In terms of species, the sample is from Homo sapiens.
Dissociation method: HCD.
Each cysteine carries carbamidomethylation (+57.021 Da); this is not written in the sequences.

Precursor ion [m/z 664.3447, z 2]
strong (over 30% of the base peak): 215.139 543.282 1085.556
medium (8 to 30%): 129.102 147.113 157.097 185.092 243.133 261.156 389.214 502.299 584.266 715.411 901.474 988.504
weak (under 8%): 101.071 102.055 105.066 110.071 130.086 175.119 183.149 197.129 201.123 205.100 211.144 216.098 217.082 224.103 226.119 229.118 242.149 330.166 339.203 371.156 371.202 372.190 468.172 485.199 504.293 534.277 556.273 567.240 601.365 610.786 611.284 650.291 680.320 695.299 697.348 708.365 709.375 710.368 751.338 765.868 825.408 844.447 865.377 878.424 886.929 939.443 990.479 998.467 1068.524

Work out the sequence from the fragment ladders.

Charge 2+ and m/z 664.3447 put the neutral mass of the precursor at 1326.675 Da.

y ladder, starting at 19.018 for water plus a proton, read from the C-terminus:
y1 147.113: +128.095 = K
y2 261.156: +114.043 = N
y3 389.214: +128.058 = Q
y4 502.299: +113.085 = L/I
y5 601.365: +99.066 = V
y6 715.411: +114.046 = N
y7 844.447: +129.036 = E
y8 901.474: +57.027 = G
y9 988.504: +87.030 = S
y10 1085.556: +97.052 = P
End of the y ladder to MH+: 242.13 = a gap (could be E + L/I, or K + N, in either order)

These singly charged ions give only part of the sequence: (242.13 Da)PSGENVLQNK. Leu and Ile weigh the same, so both are written L.

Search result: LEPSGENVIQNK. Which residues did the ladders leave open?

LE accounts for the 242.13 gap (calc. 242.127).
Calculated mass 1326.678 Da; observed 1326.675 Da.

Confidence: 99%
Peak annotations: 147.113 y1 | 261.156 y2 | 389.214 y3 | 502.299 y4 | 601.365 y5 | 715.411 y6 | 844.447 y7 | 901.474 y8 | 988.504 y9 | 1085.556 y10 | 543.282 y10++ | 243.133 b2 | 129.102 y1-H2O | 130.086 y1-NH3 | 371.202 y3-H2O | 372.190 y3-NH3 | 1068.524 y10-NH3 | 534.277 y10-H2O++ | 215.139 a2 | 157.097 internal-PS-CO | 185.092 internal-PS | 242.149 internal-IQ | 371.156 internal-EPSG | 485.199 internal-PSGEN | 584.266 internal-PSGENV | 101.071 Imm-Q | 102.055 Imm-E